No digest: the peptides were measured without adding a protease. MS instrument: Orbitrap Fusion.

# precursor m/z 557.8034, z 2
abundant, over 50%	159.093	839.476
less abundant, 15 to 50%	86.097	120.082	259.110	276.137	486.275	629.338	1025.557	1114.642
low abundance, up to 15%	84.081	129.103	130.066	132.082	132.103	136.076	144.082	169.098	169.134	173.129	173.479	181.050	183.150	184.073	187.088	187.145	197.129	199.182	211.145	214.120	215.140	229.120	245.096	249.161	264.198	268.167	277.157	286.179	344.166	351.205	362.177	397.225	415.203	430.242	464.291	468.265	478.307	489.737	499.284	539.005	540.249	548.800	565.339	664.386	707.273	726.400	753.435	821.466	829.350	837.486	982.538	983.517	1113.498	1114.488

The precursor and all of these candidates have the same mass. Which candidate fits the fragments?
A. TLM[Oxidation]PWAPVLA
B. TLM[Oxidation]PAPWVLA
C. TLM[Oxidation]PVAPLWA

TLM[Oxidation]PVAPLWA, labeled C.

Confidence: confident, 99%
Explained peaks:
86.097: Imm-L/I
159.093: Imm-W
169.098: internal AP
183.150: internal PL-CO
187.145: a2
197.129: b2-H2O
211.145: internal PL
215.140: b2
245.096: internal M[Oxidation]P
268.167: internal PVA
276.137: y2
344.166: b3-H2O
362.177: b3
397.225: internal PLW
415.203: internal M[Oxidation]PVA
468.265: y4-H2O
478.307: internal PVAPL
486.275: y4
548.800: prec-H2O^2+
565.339: b6-CH4SO
629.338: b6
664.386: internal PVAPLW
753.435: y7
821.466: b8-H2O
839.476: b8
1025.557: b9